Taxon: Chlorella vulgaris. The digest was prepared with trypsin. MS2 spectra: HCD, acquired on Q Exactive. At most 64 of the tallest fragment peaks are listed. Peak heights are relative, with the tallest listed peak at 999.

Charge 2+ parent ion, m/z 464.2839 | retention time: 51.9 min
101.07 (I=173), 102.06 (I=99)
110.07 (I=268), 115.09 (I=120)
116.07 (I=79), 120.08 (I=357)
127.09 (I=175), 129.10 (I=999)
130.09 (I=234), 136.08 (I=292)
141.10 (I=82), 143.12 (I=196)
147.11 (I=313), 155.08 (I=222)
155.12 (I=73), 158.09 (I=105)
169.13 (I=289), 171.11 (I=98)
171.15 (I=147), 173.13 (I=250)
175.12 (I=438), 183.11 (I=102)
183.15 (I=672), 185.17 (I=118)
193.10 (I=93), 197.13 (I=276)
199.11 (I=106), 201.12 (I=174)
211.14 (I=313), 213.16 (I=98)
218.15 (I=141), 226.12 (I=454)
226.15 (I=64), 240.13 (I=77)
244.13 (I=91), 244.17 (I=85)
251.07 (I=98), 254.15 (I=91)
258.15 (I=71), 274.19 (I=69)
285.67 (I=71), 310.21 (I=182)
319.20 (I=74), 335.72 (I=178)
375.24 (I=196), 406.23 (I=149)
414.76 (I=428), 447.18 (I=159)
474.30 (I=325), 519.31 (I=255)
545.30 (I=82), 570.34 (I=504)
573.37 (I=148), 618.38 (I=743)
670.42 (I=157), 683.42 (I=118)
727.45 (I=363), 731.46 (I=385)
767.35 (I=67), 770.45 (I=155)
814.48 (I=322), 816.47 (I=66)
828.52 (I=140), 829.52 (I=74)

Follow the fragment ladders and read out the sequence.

The uncharged mass of the precursor at m/z 464.2839 (2+) is 926.553 Da.

Beginning at water plus a proton (19.018), read the y ions from the C-terminus:
y1 175.12: +156.10 = R
y3 375.24: +200.12 = a gap that fits L/I + S, or T + V (order open)
y4 474.30: +99.06 = V
y5 573.37: +99.07 = V
y6 670.42: +97.05 = P
y7 727.45: +57.03 = G
y8 814.48: +87.03 = S
Going from the last y ion to the whole peptide (MH+): 113.08 = L/I

b series read N-terminus first; origin at a proton (1.007):
b2 201.12: +200.11 = a gap that fits L/I + S, or T + V (order open)
b3 258.15: +57.03 = G

Reading, N- to C-terminus: LSGPVV[200.12]R (unresolved stretches are given as masses). Leu and Ile weigh the same, so both are written L.

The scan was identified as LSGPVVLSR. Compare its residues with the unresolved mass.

- LS: calculated 200.116, observed 200.12
Calculated mass 926.555 Da; observed 926.553 Da.

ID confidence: 99%
Ions assigned: 175.12: y1, 375.24: y3, 474.30: y4, 573.37: y5, 670.42: y6, 335.72: y6^2, 727.45: y7, 814.48: y8, 201.12: b2, 258.15: b3, 158.09: y1-17, 183.11: b2-18, 240.13: b3-18, 173.13: a2, 254.15: internal GPV